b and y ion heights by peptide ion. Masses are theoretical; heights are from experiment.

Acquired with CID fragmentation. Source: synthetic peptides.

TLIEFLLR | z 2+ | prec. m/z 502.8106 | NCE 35
790.482 / 10000 <y6>
677.398 / 3870 <y5>
548.355 / 3252 <y4>
215.139 / 3228 <b2>
401.287 / 2271 <y3>
457.266 / 1968 <b4>
604.334 / 1405 <b5>
288.203 / 1263 <y2>
328.223 / 1038 <b3>
395.745 / 1000 <y6 2+>
717.418 / 679 <b6>
175.119 / 548 <y1>
830.502 / 388 <b7>
452.287 / 293 <y7 2+>
903.566 / 31 <y7>

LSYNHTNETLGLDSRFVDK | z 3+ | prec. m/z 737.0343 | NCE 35
716.336 / 10000 <b6>
1031.995 / 8838 <b18 2+>
866.437 / 7070 <y7>
797.907 / 5400 <y14 2+>
923.458 / 5386 <y16 2+>
664.378 / 5122 <y5>
974.482 / 4250 <b17 2+>
1036.542 / 2844 <y9>
376.208 / 2603 <y6 2+>
751.410 / 2537 <y6>
615.791 / 2532 <b11 2+>
672.333 / 2369 <b12 2+>
747.383 / 1851 <y13 2+>
924.947 / 1802 <b16 2+>
575.317 / 1753 <y10 2+>
690.362 / 1726 <y12 2+>
625.841 / 1713 <y11 2+>
518.775 / 1534 <y9 2+>
851.413 / 1444 <b15 2+>
587.280 / 1385 <b10 2+>
478.230 / 1344 <b4>
959.422 / 1337 <b8>
729.847 / 1260 <b13 2+>
1048.506 / 1219 <y18 2+>
615.289 / 1147 <b5>
508.277 / 1102 <y4>
979.521 / 984 <y8>
830.379 / 911 <b7>
1060.469 / 854 <b9>
262.140 / 783 <y2>
1458.686 / 734 <b13>
530.738 / 722 <b9 2+>
490.264 / 696 <y8 2+>
1230.575 / 682 <b11>
1173.553 / 539 <b10>
773.363 / 529 <b14 2+>
480.215 / 470 <b8 2+>
1149.626 / 385 <y10>
361.208 / 358 <y3>
364.187 / 234 <b3>
1493.759 / 156 <y13>
1343.659 / 131 <b12>
308.148 / 86 <b5 2+>
1250.674 / 25 <y11>

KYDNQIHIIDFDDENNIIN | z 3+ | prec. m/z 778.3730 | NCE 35
987.945 / 10000 <b16 2+>
930.924 / 1416 <b15 2+>
1103.008 / 986 <y18 2+>
1093.480 / 745 <y9>
751.867 / 743 <b12 2+>
563.306 / 685 <b9 2+>
246.145 / 640 <y2>
762.378 / 550 <b6>
873.902 / 511 <b14 2+>
694.354 / 509 <b11 2+>
809.381 / 469 <b13 2+>
620.820 / 332 <b10 2+>
1208.507 / 204 <y10>
831.384 / 190 <y7>
899.437 / 178 <b7>
946.411 / 160 <y8>
407.193 / 154 <b3>
506.764 / 136 <b8 2+>
716.357 / 132 <y6>
359.229 / 111 <y3>
587.315 / 96 <y5>
473.272 / 95 <y4>
450.222 / 91 <b7 2+>
1012.521 / 89 <b8>
521.235 / 61 <b4>
842.912 / 57 <y14 2+>
1502.727 / 49 <b12>
325.151 / 38 <b5 2+>
261.121 / 30 <b4 2+>
1240.632 / 29 <b10>
1021.477 / 10 <y17 2+>
1387.700 / 10 <b11>
1617.754 / 8 <b13>
1321.591 / 7 <y11>

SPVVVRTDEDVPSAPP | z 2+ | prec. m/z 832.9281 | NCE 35
1452.733 / 10000 <b14>
1197.611 / 6729 <b11>
468.245 / 3179 <y5>
775.396 / 2778 <b15 2+>
811.383 / 1860 <y8>
726.870 / 1753 <b14 2+>
789.412 / 742 <y15 2+>
682.341 / 390 <y7>
691.352 / 316 <y13 2+>
983.516 / 252 <b9>
1098.543 / 249 <b10>
638.398 / 215 <b6>
1183.559 / 192 <y11>
284.160 / 186 <y3>
482.297 / 137 <b5>
1381.696 / 133 <y13>
383.229 / 131 <b4>
567.314 / 121 <y6>
1027.458 / 118 <y10>
1294.664 / 106 <b12>
492.261 / 100 <b9 2+>
1549.786 / 73 <b15>
854.473 / 60 <b8>
592.283 / 58 <y11 2+>
1282.627 / 36 <y12>
371.193 / 23 <y4>
926.410 / 23 <y9>

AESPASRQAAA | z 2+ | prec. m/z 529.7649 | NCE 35
429.725 / 10000 <y9 2+>
494.246 / 4045 <y10 2+>
449.723 / 3750 <b9 2+>
201.087 / 3276 <b2>
543.241 / 2522 <b6>
858.443 / 2395 <y9>
414.204 / 1986 <b8 2+>
516.289 / 1541 <y5>
386.209 / 1267 <y8 2+>
456.209 / 1115 <b5>
232.129 / 1102 <y3>
898.438 / 1036 <b9>
360.188 / 683 <y4>
161.092 / 652 <y2>
827.401 / 483 <b8>
771.411 / 338 <y8>
337.683 / 326 <y7 2+>
699.342 / 280 <b7>
288.119 / 223 <b3>
603.321 / 150 <y6>
987.485 / 132 <y10>
969.475 / 80 <b10>
674.358 / 74 <y7>
350.175 / 46 <b7 2+>

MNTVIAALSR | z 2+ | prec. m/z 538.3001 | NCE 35
630.328 / 10000 <b6>
630.393 / 10000 <y6>
446.207 / 4766 <b4>
446.272 / 4766 <y4>
517.309 / 4392 <y5>
830.509 / 3857 <y8>
729.462 / 2605 <y7>
246.091 / 1968 <b2>
375.235 / 1515 <y3>
262.151 / 1317 <y2>
347.138 / 1302 <b3>
559.291 / 1179 <b5>
814.449 / 886 <b8>
944.552 / 679 <y9>
701.365 / 578 <b7>
901.481 / 268 <b9>
415.758 / 169 <y8 2+>
175.119 / 153 <y1>
472.780 / 142 <y9 2+>
365.235 / 16 <y7 2+>

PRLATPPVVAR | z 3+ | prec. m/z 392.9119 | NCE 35
319.703 / 10000 <y6 2+>
318.695 / 3931 <b6 2+>
539.330 / 3679 <b5>
541.346 / 3306 <y5>
345.224 / 1421 <y3>
540.338 / 1237 <y10 2+>
416.756 / 1088 <b8 2+>
367.221 / 935 <b7 2+>
367.245 / 935 <b3>
444.293 / 820 <y4>
270.169 / 403 <b5 2+>
638.398 / 361 <y6>
271.176 / 343 <y5 2+>
370.227 / 240 <y7 2+>
438.282 / 184 <b4>
246.156 / 181 <y2>
466.290 / 172 <b9 2+>
173.116 / 66 <y3 2+>
636.383 / 55 <b6>
832.504 / 47 <b8>
175.119 / 40 <y1>
219.645 / 29 <b4 2+>
254.161 / 15 <b2>
222.650 / 14 <y4 2+>
462.287 / 9 <y9 2+>
184.126 / 6 <b3 2+>
739.446 / 5 <y7>
405.745 / 4 <y8 2+>

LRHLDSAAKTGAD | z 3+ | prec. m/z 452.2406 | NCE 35
318.185 / 10000 <b5 2+>
562.283 / 7925 <y6>
407.251 / 4634 <b3>
720.352 / 4634 <y8>
397.219 / 4561 <b7 2+>
547.309 / 4246 <b10 2+>
361.701 / 3823 <b6 2+>
611.339 / 3064 <b12 2+>
633.320 / 2299 <y7>
491.246 / 1992 <y5>
635.362 / 1523 <b5>
432.738 / 1302 <b8 2+>
835.379 / 1154 <y9>
520.335 / 959 <b4>
260.671 / 862 <b4 2+>
360.680 / 757 <y8 2+>
363.151 / 652 <y4>
722.394 / 547 <b6>
270.192 / 546 <b2>
864.469 / 526 <b8>
543.265 / 479 <y11 2+>
134.045 / 412 <y1>
317.164 / 402 <y7 2+>
496.785 / 385 <b9 2+>
621.315 / 312 <y12 2+>
281.645 / 298 <y6 2+>
575.820 / 295 <b11 2+>
793.432 / 281 <b7>
474.735 / 196 <y10 2+>
204.129 / 192 <b3 2+>
262.103 / 181 <y3>
205.082 / 160 <y2>
418.193 / 123 <y9 2+>
948.463 / 37 <y10>
992.564 / 17 <b9>
1093.611 / 11 <b10>
246.127 / 8 <y5 2+>

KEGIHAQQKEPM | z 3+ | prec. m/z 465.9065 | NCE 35
634.309 / 10000 <y11 2+>
247.111 / 8696 <y2>
416.205 / 4897 <y7 2+>
575.304 / 4822 <b10 2+>
569.787 / 2502 <y10 2+>
632.307 / 2362 <y5>
510.783 / 2010 <b9 2+>
565.309 / 1523 <b5>
382.706 / 1309 <b7 2+>
623.831 / 1104 <b11 2+>
283.158 / 987 <b5 2+>
446.735 / 965 <b8 2+>
892.464 / 842 <b8>
636.346 / 685 <b6>
318.677 / 617 <b6 2+>
831.403 / 571 <y7>
484.735 / 561 <y8 2+>
760.366 / 518 <y6>
504.249 / 512 <y4>
764.405 / 457 <b7>
150.058 / 400 <y1>
376.154 / 350 <y3>
428.250 / 317 <b4>
380.687 / 292 <y6 2+>
258.145 / 220 <b2>
541.277 / 68 <y9 2+>
315.166 / 55 <b3>
968.462 / 48 <y8>
1020.559 / 18 <b9>
316.657 / 14 <y5 2+>
1138.567 / 8 <y10>